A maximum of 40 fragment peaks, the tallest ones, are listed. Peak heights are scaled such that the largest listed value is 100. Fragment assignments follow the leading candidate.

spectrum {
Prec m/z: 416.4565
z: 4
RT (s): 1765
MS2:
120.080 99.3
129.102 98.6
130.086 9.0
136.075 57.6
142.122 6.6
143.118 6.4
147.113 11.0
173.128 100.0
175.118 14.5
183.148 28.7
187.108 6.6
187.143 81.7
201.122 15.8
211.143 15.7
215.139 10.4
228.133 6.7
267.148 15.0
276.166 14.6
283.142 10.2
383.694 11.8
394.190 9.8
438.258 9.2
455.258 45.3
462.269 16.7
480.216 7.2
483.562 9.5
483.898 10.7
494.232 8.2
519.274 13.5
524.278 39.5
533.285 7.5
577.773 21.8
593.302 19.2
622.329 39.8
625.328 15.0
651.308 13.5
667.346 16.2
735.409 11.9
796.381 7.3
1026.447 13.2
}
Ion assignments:
m/z 175.118: y1
m/z 276.166: y2
m/z 462.269: y3
m/z 625.328: y4
m/z 1026.447: y8
m/z 577.773: y9^2+
m/z 651.308: y10^2+
m/z 483.562: y11^3+
m/z 215.139: b2
m/z 187.143: a2
m/z 120.080: imm F
m/z 136.075: imm Y
m/z 483.898: y11^3+ isotope
Putative peptide: TIFFKDDGNYK[Carboxymethyl]TR
Certainty: fair

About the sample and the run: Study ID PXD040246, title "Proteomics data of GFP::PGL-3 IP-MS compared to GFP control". The sample is from Caenorhabditis elegans. The sample: material: embryos; treatment: heat stress (26 °C); extract: GFP-Trap immunoprecipitation. Enzyme used for proteolysis: trypsin. The measurements used Orbitrap Exploris 480 as the mass spectrometer and HCD for fragmentation.